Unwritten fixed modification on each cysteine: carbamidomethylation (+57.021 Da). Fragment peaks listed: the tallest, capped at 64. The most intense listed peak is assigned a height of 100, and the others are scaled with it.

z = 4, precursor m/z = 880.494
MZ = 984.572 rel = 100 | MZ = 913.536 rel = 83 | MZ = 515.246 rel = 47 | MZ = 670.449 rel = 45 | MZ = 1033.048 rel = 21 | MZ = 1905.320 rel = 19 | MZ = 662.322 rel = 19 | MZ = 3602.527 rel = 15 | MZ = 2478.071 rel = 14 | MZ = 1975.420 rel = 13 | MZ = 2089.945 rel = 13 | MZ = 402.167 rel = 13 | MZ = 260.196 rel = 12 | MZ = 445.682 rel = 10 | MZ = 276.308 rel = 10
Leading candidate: ASNEIFIGKKPLM(ox)TYVTATLVQLANEPTVIIK
ID confidence: 60%
Not ruled out: something else 40%
Ions assigned:
- y2, 260.196
- b4, 402.167
- b5, 515.246
- y6, 670.449
- y8, 913.536
- y9, 984.572
- b19-17^2, 1033.048

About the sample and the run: The sample was sourced from Nitrososphaera viennensis EN76. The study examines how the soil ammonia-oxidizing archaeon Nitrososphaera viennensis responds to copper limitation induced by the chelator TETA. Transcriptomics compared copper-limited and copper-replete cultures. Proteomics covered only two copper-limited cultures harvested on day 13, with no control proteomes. Experimental condition: strain: EN76; material: cells; treatment: copper limitation (TETA chelator); time: 13 days; extract: TRIzol protein extract. Cleaved with trypsin. Mass spectrometer used: Q Exactive Plus. The peak lists were processed by MaxQuant, which moves fragments of known charge to their 1+ m/z.